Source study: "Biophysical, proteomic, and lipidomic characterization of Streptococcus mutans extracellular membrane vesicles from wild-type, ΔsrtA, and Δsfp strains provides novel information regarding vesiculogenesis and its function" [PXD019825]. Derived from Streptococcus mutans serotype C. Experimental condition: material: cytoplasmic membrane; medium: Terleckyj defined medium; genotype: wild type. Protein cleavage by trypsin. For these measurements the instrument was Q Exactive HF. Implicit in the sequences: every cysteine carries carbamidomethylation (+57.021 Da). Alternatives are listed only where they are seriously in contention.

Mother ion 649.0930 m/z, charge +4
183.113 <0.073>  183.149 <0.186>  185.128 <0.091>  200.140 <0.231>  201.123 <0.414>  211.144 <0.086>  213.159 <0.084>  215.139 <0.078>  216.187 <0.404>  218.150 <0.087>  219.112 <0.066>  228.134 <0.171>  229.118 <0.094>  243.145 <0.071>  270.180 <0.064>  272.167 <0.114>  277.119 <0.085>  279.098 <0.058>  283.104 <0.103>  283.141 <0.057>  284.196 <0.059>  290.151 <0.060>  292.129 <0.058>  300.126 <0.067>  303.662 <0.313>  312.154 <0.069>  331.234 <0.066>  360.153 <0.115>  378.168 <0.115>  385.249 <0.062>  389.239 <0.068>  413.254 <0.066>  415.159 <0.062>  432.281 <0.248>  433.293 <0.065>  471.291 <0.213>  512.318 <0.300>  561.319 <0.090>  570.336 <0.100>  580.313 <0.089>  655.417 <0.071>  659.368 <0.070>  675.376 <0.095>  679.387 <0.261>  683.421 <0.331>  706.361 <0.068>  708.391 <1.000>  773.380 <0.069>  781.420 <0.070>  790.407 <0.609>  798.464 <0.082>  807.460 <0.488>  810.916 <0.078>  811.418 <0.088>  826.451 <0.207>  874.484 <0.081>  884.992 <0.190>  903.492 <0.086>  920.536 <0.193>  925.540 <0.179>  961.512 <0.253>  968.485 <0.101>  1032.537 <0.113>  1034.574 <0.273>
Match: NKGLVYDIEGNQDINLVFETIAK
Confidence: almost certain, 99%
Mods: none; Chemical formula: C116H185N29O38; Matched intensity: 53%; Bond coverage: 14 of 22; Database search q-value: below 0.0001; Source protein: Adenylate kinase (adk, Q8DS33); Taxon: Streptococcus mutans; Neutral mass: 2592.343 Da; Order taken from the database: N1-K2, G3-L4, G10-N15, A22-K23
Interpreted peaks: 185.13 = int IA | 200.14 = y2-H2O | 201.12 = y2-NH3 | 213.16 = int LV | 215.14 = int TI | 218.15 = y2 | 228.13 = int IN | 229.12 = int DI | 243.15 = b2 | 270.18 = int GLV | 277.12 = int FE | 279.10 = int YD | 283.14 = b3-NH3 | 331.23 = y3 | 378.17 = int VYD | 413.25 = b4 | 415.16 = int GNQD | 432.28 = y4 | 512.32 = b5 | 561.32 = y5 | 675.38 = b6 | 708.39 = y6 | 773.38 = b7-NH3 | 781.42 = y14++ | 790.41 = b7 | 807.46 = y7 | 903.49 = b8 | 920.54 = y8 | 1032.54 = b9